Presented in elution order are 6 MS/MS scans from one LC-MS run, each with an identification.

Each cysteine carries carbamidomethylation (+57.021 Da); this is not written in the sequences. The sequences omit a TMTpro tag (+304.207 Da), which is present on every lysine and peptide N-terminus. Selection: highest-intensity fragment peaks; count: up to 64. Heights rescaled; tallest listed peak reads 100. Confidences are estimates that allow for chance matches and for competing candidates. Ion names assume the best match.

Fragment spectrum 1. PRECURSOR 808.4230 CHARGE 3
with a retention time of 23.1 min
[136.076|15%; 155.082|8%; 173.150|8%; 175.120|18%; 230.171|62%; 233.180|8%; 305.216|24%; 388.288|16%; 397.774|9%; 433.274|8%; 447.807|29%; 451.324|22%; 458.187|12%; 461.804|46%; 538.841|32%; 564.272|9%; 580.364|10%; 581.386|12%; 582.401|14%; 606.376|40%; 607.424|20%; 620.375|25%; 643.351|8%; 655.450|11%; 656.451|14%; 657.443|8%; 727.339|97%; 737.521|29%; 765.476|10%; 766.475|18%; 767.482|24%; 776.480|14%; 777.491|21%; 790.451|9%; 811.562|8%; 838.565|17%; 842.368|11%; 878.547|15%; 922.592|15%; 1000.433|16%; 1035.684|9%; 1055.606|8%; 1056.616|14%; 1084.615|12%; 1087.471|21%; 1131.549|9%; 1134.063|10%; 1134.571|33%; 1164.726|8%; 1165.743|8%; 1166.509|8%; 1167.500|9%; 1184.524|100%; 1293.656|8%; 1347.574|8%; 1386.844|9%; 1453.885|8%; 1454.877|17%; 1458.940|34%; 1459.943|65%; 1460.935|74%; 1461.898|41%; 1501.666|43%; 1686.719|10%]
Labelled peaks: y1 +R (175.120) | y5 (564.272) | y6 +Y (727.339) | y7 +D (842.368) | y9 +SA (1000.433) | y10 +S (1087.471) | y11 +P (1184.524) | y12 +Y (1347.574) | y14 +PG (1501.666) | y16 +GQ (1686.719) | b1 +K (737.521) | b2++ +G (397.774) | b3 +Q (922.592) | b3++ (461.804) | b5++ +PG (538.841) | b6++ +Y (620.375) | y11-H2O (1166.509) | y11-NH3 (1167.500) | internal-PSSAD (458.187) | immonium Y (136.076) | intact tag (305.216)
Possible peptides: {"KGQPGYPSSADYSQSSR": 0.99}

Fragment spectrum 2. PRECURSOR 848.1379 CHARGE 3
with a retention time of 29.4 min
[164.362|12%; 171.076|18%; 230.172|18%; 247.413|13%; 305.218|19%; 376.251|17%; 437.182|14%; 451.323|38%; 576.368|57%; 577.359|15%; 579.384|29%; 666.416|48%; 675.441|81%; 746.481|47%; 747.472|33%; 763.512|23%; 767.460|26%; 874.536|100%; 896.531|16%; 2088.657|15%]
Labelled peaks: y1 +K (451.323) | y3 +GA (579.384) | y4 +S (666.416) | y5 +T (767.460) | b1 +A (376.251) | b3 +SL (576.368) | b4 +V (675.441) | b5 +A (746.481) | b6 +Q (874.536) | intact tag (305.218)
Possible peptides: {"ASLVAQPSTSSQSVQTSGAK": 0.90}

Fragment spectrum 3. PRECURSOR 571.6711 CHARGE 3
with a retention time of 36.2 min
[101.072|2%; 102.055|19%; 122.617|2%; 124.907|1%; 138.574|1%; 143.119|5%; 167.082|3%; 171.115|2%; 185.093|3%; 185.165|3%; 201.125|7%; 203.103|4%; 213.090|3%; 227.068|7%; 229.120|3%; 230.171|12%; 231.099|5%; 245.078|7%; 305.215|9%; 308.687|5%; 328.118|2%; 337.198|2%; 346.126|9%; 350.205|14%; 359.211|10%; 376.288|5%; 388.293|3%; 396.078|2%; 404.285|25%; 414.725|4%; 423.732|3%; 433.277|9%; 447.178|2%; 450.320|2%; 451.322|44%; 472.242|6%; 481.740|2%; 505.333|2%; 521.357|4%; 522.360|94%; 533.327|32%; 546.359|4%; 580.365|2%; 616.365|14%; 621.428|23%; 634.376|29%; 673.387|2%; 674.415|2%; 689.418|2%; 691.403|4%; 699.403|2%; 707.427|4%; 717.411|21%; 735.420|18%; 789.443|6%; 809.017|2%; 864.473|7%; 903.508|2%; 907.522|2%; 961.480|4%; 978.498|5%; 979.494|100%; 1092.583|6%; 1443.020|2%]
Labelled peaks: y1 +K (451.322) | y2 +A (522.360) | y3 +V (621.428) | b1 +V (404.285) | b2 +E (533.327) | b3 +T (634.376) | b4 +T (735.420) | b5 +E (864.473) | b6 +D (979.494) | b7 +L (1092.583) | b3-H2O (616.365) | b4-H2O (717.411) | b6-H2O (961.480) | a1 (376.288) | a2 (505.333) | a4 (707.427) | internal-VA-CO (143.119) | internal-VA (171.115) | internal-TT-H2O (185.093) | internal-DL-CO (201.125) | internal-TT (203.103) | internal-ET-H2O (213.090) | internal-ED-H2O (227.068) | internal-DL (229.120) | internal-ET (231.099) | internal-ED (245.078) | internal-TED-H2O (328.118) | internal-TED (346.126) | internal-TTED (447.178) | immonium E (102.055) | intact tag (305.215)
Possible peptides: {"VETTEDLVAK": 0.99}

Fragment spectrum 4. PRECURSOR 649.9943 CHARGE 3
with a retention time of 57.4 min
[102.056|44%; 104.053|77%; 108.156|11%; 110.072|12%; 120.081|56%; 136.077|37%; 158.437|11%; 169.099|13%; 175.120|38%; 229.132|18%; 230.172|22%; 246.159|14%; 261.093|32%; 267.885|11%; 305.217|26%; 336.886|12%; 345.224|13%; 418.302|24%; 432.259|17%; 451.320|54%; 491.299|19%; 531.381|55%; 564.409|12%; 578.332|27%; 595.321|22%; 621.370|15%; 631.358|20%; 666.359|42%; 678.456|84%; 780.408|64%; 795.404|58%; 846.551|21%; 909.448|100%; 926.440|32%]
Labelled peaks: y1 +R (175.120) | y2 +A (246.159) | y3 +V (345.224) | y4 +S (432.259) | y5 +Y (595.321) | y6 +A (666.359) | y7 +E (795.404) | y8 +M (926.440) | b1 +W (491.299) | b2 +S (578.332) | b4 +AM (780.408) | b5 +E (909.448) | y2-NH3 (229.132) | b3-H2O (631.358) | a3 (621.370) | internal-ME (261.093) | immonium E (102.056) | immonium M (104.053) | immonium Y (136.077) | intact tag (305.217)
Possible peptides: {"WSAMEIMEAYSVAR": 0.99}

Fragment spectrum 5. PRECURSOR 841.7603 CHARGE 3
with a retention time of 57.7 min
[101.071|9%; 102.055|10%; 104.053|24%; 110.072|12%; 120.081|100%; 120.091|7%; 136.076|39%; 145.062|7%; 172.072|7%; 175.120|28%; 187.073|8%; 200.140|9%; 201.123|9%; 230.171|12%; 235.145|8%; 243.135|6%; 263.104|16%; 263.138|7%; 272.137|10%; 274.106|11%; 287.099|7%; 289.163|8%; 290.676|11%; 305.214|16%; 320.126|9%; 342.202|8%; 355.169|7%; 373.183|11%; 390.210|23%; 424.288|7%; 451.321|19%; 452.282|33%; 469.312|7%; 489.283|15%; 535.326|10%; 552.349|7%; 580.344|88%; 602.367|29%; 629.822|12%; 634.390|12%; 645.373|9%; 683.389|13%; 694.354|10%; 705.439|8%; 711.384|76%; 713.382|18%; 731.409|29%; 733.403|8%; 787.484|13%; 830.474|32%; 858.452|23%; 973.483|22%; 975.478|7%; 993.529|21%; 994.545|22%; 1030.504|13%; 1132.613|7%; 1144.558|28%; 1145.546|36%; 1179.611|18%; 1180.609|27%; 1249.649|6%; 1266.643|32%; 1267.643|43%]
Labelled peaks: y1 +R (175.120) | y2 +N (289.163) | y3 +T (390.210) | y4 +V (489.283) | y5 +L (602.367) | y6 +E (731.409) | y7 +V (830.474) | y8 +Y (993.529) | y10 +GE (1179.611) | y11 +S (1266.643) | b1 +F (452.282) | b2 +Q (580.344) | b3 +M (711.384) | b4 +F (858.452) | b5 +D (973.483) | b6 +G (1030.504) | b7 +N (1144.558) | y2-NH3 (272.137) | y3-NH3 (373.183) | b3-NH3 (694.354) | a1 (424.288) | a2 (552.349) | a3 (683.389) | internal-SG (145.062) | internal-GN (172.072) | internal-GE (187.073) | internal-IS (201.123) | internal-YV-CO (235.145) | internal-EL (243.135) | internal-FD (263.104) | internal-YV (263.138) | internal-SGE (274.106) | internal-DGN (287.099) | internal-FDG (320.126) | internal-VEL (342.202) | immonium Q (101.071) | immonium E (102.055) | immonium M (104.053) | immonium F (120.081) | immonium Y (136.076) | intact tag (305.214) | y11 isotope (1267.643)
Possible peptides: {"FQMFDGNISGEYVELVTNR": 0.99}

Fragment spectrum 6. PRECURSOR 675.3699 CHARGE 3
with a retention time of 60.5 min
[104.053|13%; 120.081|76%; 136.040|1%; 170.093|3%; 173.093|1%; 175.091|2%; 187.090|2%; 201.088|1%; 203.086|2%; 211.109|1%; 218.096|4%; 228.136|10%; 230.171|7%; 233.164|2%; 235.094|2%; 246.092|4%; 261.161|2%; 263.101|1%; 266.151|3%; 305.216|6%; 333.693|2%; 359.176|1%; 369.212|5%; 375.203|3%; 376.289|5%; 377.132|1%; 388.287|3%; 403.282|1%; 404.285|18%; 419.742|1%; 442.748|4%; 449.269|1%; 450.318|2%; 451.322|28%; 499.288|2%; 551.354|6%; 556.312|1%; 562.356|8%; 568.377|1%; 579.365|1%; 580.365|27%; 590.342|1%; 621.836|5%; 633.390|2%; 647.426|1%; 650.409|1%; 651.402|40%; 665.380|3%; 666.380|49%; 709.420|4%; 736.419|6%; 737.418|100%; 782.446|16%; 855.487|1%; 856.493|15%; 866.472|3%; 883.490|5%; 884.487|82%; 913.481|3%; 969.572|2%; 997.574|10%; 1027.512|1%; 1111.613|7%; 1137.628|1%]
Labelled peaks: y1 +K (451.322) | y2 +E (580.365) | y3 +A (651.402) | y4 +M (782.446) | y5 +M (913.481) | b1 +V (404.285) | b2 +F (551.354) | b3 +D (666.380) | b4 +A (737.418) | b5 +F (884.487) | b6 +L (997.574) | b7 +N (1111.613) | y2-H2O (562.356) | y3-H2O (633.390) | b5-H2O (866.472) | a1 (376.289) | a4 (709.420) | a5 (856.493) | a6 (969.572) | internal-AE-CO (173.093) | internal-MA-CO (175.091) | internal-AE (201.088) | internal-MA (203.086) | internal-NM-CO (218.096) | internal-LN (228.136) | internal-FL-CO (233.164) | internal-NM (246.092) | internal-FL (261.161) | internal-FD (263.101) | internal-LNM (359.176) | internal-FLN (375.203) | internal-NMM (377.132) | immonium M (104.053) | immonium F (120.081) | intact tag (305.216)
Possible peptides: {"VFDAFLNMMAEK": 0.99}

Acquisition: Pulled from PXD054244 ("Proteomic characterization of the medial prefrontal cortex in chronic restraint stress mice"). Organism: Mus musculus. The sample: material: medial prefrontal cortex. Protease used: trypsin. The experiment used Orbitrap Fusion Lumos as its mass spectrometer.